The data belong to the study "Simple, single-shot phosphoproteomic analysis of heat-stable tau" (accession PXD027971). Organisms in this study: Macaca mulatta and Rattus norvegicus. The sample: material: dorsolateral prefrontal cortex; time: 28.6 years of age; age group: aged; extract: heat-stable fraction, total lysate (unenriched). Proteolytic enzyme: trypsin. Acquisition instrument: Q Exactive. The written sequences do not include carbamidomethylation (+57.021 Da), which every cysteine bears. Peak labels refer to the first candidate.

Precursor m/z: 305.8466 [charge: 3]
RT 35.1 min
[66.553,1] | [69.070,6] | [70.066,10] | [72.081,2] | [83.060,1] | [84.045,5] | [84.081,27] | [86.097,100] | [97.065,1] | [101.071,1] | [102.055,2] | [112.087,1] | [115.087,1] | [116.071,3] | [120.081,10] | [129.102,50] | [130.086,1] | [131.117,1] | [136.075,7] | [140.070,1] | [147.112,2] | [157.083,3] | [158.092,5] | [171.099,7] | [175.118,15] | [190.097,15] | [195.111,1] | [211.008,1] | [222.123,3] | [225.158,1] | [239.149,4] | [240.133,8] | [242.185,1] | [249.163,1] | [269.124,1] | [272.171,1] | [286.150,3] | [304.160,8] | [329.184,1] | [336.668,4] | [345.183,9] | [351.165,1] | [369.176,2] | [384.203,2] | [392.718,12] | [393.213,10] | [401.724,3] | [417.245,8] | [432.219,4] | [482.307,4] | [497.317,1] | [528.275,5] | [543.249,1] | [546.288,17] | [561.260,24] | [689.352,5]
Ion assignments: 84.045 E-H2O immonium; 84.081 K-NH3 immonium; 86.097 L/I immonium; 101.071 Q immonium; 102.055 E immonium; 112.087 R-NH3 immonium; 158.092 y1-NH3; 175.118 y1; 242.185 LK internal; 286.150 y2-H2O; 304.160 y2; 336.668 y5-NH3 2+; 345.183 y5 2+; 392.718 y6-H2O 2+; 393.213 y6-NH3 2+; 401.724 y6 2+; 432.219 y3; 543.249 y4-H2O; 561.260 y4; 689.352 y5
Proposed sequence: ILKEQER
Confidence: almost certain
Modifications: none
Chemical formula: C39H70N12O13
Precursor error: -0.6 ppm
Bond coverage: 6 of 6
Observed mass: 914.518 Da